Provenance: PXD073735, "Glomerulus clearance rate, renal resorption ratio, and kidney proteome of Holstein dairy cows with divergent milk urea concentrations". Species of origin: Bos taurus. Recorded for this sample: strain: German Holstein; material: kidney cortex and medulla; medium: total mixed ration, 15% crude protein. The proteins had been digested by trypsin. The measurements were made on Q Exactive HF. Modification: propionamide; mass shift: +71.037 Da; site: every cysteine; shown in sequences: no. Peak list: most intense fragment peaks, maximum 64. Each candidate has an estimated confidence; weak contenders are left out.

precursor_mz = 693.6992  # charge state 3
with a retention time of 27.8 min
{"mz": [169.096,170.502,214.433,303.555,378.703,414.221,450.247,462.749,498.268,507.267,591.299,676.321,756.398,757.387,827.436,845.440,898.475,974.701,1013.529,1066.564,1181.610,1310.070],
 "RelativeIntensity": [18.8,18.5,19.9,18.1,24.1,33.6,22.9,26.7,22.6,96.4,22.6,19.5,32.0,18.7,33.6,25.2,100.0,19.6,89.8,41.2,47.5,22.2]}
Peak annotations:
898.475 → b9
507.267 → y10++
1013.529 → y10
1181.610 → y12
1066.564 → b11
414.221 → b8++
827.436 → b8
756.398 → b7
845.440 → y8
378.703 → b7++
498.268 → b10++
169.096 → int. AP
Sequence: KREEAAAAAPAPAADDQGVLK (0.90)
Chemical formula: C88H147N27O31
Monoisotopic mass: 2078.0756 Da
Matched intensity: 73%
Bond coverage: 6 of 20
Protein's organism: Bos taurus
Stretches of unproven order: K1-A7, P12-A13, A14-K21